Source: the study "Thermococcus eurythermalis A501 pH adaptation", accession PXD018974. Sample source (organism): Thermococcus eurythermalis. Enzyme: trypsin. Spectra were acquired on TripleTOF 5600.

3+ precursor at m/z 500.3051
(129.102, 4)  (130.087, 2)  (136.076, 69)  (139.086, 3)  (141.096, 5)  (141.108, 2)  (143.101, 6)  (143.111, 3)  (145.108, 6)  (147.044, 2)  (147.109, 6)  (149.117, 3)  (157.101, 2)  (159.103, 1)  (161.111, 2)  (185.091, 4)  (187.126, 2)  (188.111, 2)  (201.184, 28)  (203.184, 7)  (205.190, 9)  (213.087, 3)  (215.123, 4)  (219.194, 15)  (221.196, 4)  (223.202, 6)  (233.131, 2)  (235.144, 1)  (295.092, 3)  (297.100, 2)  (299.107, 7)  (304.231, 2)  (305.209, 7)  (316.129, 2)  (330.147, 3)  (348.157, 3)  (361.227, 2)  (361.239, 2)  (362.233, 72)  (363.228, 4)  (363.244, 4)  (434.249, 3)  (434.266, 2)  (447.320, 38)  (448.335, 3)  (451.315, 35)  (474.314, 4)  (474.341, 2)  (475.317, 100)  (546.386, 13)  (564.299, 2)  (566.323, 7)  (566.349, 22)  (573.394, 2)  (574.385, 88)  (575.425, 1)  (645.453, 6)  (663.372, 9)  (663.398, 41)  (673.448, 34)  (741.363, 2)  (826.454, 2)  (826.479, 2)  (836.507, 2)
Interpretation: [iTRAQ8plex]-GIVVYPDK[iTRAQ8plex]
Assignment confidence: near certain
Calculated monoisotopic mass: 1497.9016 Da; Cleavages seen: 7 of 7; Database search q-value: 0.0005; Organism: Thermococcus eurythermalis; Order not shown by the fragments: none
Fragment ions:
(129.102, 4)[unassigned]  (130.087, 2)[unassigned]  (136.076, 69)[imm Y]  (139.086, 3)[unassigned]  (141.096, 5)[unassigned]  (141.108, 2)[unassigned]  (143.101, 6)[unassigned]  (143.111, 3)[unassigned]  (145.108, 6)[unassigned]  (147.044, 2)[unassigned]  (147.109, 6)[unassigned]  (149.117, 3)[unassigned]  (157.101, 2)[unassigned]  (159.103, 1)[unassigned]  (161.111, 2)[unassigned]  (185.091, 4)[int(PD-CO)]  (187.126, 2)[unassigned]  (188.111, 2)[unassigned]  (201.184, 28)[unassigned]  (203.184, 7)[unassigned]  (205.190, 9)[unassigned]  (213.087, 3)[int(PD)]  (215.123, 4)[unassigned]  (219.194, 15)[unassigned]  (221.196, 4)[unassigned]  (223.202, 6)[unassigned]  (233.131, 2)[unassigned]  (235.144, 1)[unassigned]  (295.092, 3)[unassigned]  (297.100, 2)[unassigned]  (299.107, 7)[unassigned]  (304.231, 2)[unassigned]  (305.209, 7)[tag ion]  (316.129, 2)[unassigned]  (330.147, 3)[unassigned]  (348.157, 3)[unassigned]  (361.227, 2)[unassigned]  (361.239, 2)[unassigned]  (362.233, 72)[b1]  (363.228, 4)[unassigned]  (363.244, 4)[unassigned]  (434.249, 3)[unassigned]  (434.266, 2)[unassigned]  (447.320, 38)[a2]  (448.335, 3)[unassigned]  (451.315, 35)[y1]  (474.314, 4)[unassigned]  (474.341, 2)[unassigned]  (475.317, 100)[b2]  (546.386, 13)[a3]  (564.299, 2)[unassigned]  (566.323, 7)[unassigned]  (566.349, 22)[y2]  (573.394, 2)[unassigned]  (574.385, 88)[b3]  (575.425, 1)[unassigned]  (645.453, 6)[a4]  (663.372, 9)[unassigned]  (663.398, 41)[y3]  (673.448, 34)[b4]  (741.363, 2)[unassigned]  (826.454, 2)[y4]  (826.479, 2)[unassigned]  (836.507, 2)[b5]